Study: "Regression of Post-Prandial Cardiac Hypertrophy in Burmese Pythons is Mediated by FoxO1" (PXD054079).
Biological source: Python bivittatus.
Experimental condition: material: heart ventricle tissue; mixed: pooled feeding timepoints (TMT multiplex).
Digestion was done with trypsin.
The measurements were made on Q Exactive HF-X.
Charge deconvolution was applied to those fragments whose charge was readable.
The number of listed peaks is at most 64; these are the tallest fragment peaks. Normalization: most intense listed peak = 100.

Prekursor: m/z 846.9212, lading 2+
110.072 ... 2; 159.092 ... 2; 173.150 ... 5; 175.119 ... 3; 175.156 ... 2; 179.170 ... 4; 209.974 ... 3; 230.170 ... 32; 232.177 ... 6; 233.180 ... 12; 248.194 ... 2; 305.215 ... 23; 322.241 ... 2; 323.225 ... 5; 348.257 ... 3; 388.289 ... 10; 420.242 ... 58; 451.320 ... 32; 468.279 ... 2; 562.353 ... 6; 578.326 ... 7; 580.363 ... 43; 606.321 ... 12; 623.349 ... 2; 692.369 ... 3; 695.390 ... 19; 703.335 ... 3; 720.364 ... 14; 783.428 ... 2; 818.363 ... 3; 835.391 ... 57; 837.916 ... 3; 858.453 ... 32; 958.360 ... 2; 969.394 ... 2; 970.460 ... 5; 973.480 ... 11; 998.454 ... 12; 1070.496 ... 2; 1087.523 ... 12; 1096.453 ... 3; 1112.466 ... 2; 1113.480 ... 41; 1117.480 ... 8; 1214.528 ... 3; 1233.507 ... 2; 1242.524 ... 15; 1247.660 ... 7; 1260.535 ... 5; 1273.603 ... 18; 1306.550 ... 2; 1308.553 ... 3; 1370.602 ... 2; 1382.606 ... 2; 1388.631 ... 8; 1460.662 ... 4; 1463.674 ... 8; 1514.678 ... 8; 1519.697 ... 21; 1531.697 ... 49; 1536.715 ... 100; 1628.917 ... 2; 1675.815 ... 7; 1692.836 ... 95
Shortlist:
* [TMTpro]-DWNDYDEK[TMTpro] (prob. 99%)
Modifications: a TMTpro tag on the N-terminus and a TMTpro tag on K8
Elemental formula: C63[13C]14H111N13[15N]4O25
Mass error: -0.6 ppm
Explained intensity: 61%
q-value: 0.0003
Neutral mass: 1691.828 Da
Order taken from the database: none
Assignments:
  159.092 W immonium
  305.215 tag ion
  420.242 b1
  451.320 y1
  562.353 y2-H2O
  578.326 a2
  580.363 y2
  606.321 b2
  692.369 a3
  695.390 y3
  703.335 b3-NH3
  720.364 b3
  818.363 b4-NH3
  835.391 b4
  837.916 prec-H2O^2+
  858.453 y4
  970.460 a5
  973.480 y5
  998.454 b5
  1070.496 y6-NH3
  1087.523 y6
  1096.453 b6-NH3
  1113.480 b6
  1214.528 a7
  1242.524 b7
  1273.603 y7
  1692.836 prec